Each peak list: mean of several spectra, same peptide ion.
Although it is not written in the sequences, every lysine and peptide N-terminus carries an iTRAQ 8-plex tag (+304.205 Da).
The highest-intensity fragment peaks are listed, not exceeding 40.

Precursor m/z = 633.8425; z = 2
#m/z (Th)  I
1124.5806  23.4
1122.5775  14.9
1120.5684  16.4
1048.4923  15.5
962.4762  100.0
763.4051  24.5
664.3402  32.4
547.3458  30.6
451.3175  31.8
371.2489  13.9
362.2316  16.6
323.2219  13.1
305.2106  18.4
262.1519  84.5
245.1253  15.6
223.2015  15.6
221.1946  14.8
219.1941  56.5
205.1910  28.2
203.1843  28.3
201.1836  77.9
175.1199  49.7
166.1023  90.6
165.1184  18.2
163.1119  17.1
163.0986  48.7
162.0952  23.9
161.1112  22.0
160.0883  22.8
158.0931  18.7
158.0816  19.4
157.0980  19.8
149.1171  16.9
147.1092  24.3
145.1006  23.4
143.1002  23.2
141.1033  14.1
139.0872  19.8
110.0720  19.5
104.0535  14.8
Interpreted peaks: y1 = 175.1199; y2 = 262.1519; b1 = 362.2316; b4 = 664.3402; b5 = 763.4051; y1-NH3 = 158.0931; y2-NH3 = 245.1253; M immonium = 104.0535; whole tag = 305.2106
Sequences that fit: {"GGMNVLESR": "99%"}
Theoretical neutral mass: 1265.6705 Da; Protein match: 2-dehydro-3-deoxyphosphooctonate aldolase (kdsA, P0A715); Protein positions: 23-31; Order not fixed by the main ion series: G2-N4, L6-E7

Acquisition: The material is from Escherichia coli. Frag. method: HCD.